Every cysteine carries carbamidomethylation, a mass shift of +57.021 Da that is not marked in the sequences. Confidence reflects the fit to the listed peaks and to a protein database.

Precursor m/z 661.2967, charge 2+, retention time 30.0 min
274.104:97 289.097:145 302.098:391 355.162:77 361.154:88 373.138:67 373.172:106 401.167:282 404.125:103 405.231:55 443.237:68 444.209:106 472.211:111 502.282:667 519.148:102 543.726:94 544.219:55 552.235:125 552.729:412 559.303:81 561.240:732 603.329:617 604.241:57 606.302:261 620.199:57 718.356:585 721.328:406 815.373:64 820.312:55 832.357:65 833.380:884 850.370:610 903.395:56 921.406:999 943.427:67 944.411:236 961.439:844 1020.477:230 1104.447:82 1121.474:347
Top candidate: SLCQDDTPMVR
Assignment confidence: almost certain, 99%
Modified residues: only the fixed ones
Calculated monoisotopic mass: 1320.5802 Da
Precursor error: -1.0 ppm
Explained intensity: 60%
Bonds covered: 7 of 10
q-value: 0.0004
Neutral mass: 1320.579 Da
Peak identities: 289.097: int(CQ); 361.154: b3; 404.125: int(CQD); 405.231: y3; 502.282: y4; 519.148: int(CQDD); 552.235: y9-H2O++; 552.729: y9-NH3++; 561.240: y9++; 603.329: y5; 604.241: b5; 718.356: y6; 815.373: y7-H2O; 820.312: b7; 833.380: y7; 943.427: y8-H2O; 944.411: y8-NH3; 961.439: y8; 1104.447: y9-NH3; 1121.474: y9

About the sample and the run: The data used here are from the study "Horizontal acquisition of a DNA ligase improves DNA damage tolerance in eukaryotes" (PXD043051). Source species: Adineta vaga. Digestion protease: trypsin. The measurements were made on timsTOF Pro.